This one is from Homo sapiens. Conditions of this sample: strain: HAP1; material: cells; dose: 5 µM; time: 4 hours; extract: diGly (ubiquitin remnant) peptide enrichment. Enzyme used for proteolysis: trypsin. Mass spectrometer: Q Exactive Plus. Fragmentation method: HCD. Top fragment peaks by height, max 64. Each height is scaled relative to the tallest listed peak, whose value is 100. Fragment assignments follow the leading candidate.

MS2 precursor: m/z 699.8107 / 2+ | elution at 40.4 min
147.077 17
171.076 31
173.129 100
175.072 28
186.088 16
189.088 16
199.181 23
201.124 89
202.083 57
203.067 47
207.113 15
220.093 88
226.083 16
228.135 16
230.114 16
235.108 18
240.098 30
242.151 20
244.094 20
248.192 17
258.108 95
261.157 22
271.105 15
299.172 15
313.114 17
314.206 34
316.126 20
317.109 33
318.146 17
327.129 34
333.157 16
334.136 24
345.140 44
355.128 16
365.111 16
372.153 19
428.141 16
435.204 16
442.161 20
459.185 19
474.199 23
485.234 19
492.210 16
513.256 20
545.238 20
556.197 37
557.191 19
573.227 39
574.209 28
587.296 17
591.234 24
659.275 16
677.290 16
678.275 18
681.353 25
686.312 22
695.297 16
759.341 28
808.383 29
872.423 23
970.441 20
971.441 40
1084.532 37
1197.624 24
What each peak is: b3-H2O = 258.108; y2 = 220.093; y2-H2O = 202.083; y2-NH3 = 203.067; b4-H2O = 345.140; y5-H2O = 573.227; y3-NH3 = 317.109; b8 = 808.383; b2 = 175.072; y5-NH3 = 574.209; y5 = 591.234; y3 = 334.136; y6-H2O = 686.312; y3-H2O = 316.126; int. QENS = 459.185; int. QEN = 372.153; int. NIQE = 485.234; b7-NH3 = 678.275; a2 = 147.077; int. FAN = 333.157; b7 = 695.297; b7-H2O = 677.290; b5-H2O = 492.210; int. ANI = 299.172
Peptide: SSTSFANIQENSN
Chance of being right: 90%
Modifications: none | Monoisotopic mass: 1397.6059 Da | Mass error: +0.7 ppm | Backbone bonds with an ion: 5 of 12 | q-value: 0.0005 | Taxon: Homo sapiens | Stretches of unproven order: T3-N7, Q9-E10, S12-N13